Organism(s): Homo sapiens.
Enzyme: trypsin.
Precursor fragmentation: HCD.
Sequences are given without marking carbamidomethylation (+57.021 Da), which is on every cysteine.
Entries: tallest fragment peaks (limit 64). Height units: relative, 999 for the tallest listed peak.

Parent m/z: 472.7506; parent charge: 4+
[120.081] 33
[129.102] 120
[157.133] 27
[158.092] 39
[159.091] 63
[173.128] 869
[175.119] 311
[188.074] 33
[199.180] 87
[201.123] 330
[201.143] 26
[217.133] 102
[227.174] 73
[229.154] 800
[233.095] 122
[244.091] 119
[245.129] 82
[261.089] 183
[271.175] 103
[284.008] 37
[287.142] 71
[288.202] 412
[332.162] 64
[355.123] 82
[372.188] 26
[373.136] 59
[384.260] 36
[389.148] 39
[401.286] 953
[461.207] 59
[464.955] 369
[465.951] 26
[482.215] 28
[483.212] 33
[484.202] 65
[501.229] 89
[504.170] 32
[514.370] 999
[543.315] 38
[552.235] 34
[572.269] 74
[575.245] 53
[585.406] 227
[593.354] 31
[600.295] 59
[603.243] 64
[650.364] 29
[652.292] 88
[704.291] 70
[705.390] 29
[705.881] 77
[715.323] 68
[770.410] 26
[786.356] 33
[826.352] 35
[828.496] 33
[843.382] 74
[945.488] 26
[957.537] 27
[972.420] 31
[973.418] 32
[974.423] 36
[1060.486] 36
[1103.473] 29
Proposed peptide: SLMEQDVKENEALLLR
Chance of being right: 0.99
Chemical formula: C80H138N22O28S
Precursor mass error: -2.0 ppm
From protein: Fermitin family homolog 2 (FERMT2, Q96AC1)
Taxon: Homo sapiens
Order taken from the database: S1-L2, N10-E11
Annotation: {"y1-NH3": 158.092, "a2": 173.128, "y1": 175.119, "internal-LL-CO": 199.180, "b2": 201.123, "internal-LL": 227.174, "internal-ME-CO": 233.095, "internal-QD": 244.091, "internal-LM": 245.129, "internal-ME": 261.089, "y2-NH3": 271.175, "y2": 288.202, "b3": 332.162, "internal-EQD-H2O": 355.123, "internal-KEN": 372.188, "internal-EQD": 373.136, "y3-NH3": 384.260, "internal-MEQ": 389.148, "y3": 401.286, "b4": 461.207, "internal-KENE": 501.229, "y4": 514.370, "y9++": 543.315, "y5": 585.406, "y11++": 650.364, "b11++": 652.292, "b6": 704.291, "y12-H2O++": 705.390, "y12-NH3++": 705.881, "y13-NH3++": 770.410, "y7": 828.496, "y8": 957.537, "b9": 1060.486}